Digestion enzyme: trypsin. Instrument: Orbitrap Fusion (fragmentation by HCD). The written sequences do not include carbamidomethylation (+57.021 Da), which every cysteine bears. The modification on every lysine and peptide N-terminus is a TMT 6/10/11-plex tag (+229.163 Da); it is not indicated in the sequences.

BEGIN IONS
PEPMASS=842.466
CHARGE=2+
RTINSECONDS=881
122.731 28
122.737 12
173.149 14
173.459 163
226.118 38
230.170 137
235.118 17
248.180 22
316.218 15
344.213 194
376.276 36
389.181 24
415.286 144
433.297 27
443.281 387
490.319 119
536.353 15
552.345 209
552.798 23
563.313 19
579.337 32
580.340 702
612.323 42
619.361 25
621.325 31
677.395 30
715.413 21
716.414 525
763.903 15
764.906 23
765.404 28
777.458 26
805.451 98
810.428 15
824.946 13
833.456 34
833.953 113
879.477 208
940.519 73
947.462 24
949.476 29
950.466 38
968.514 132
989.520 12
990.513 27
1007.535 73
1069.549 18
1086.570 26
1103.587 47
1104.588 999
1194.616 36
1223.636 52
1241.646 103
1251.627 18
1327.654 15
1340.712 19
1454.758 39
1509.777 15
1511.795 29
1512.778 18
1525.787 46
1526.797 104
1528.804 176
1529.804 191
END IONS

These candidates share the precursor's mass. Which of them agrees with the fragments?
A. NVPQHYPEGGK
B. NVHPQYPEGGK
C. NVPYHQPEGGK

(B)
Matched b and y ions stand at 15 for A, 20 for B and 13 for C.

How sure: almost certain
Peak annotations: internal-PQ (226.118), intact tag (230.170), internal-HP (235.118), a1 (316.218), b1 (344.213), y1 (376.276), internal-PQY (389.181), a2 (415.286), y2 (433.297), b2 (443.281), y3 (490.319), a3 (552.345), y8^2+ (552.798), b3-NH3 (563.313), b3 (580.340), y9-H2O^2+ (612.323), y4 (619.361), y9^2+ (621.325), b4 (677.395), y5 (716.414), a5 (777.458), b5 (805.451), prec-H2O^2+ (833.456), prec-NH3^2+ (833.953), y6 (879.477), a6 (940.519), b6 (968.514), y7-H2O (989.520), y7-NH3 (990.513), y7 (1007.535), y8-H2O (1086.570), y8 (1104.588), b8 (1194.616), y9-H2O (1223.636), y9 (1241.646), b9 (1251.627), y10 (1340.712)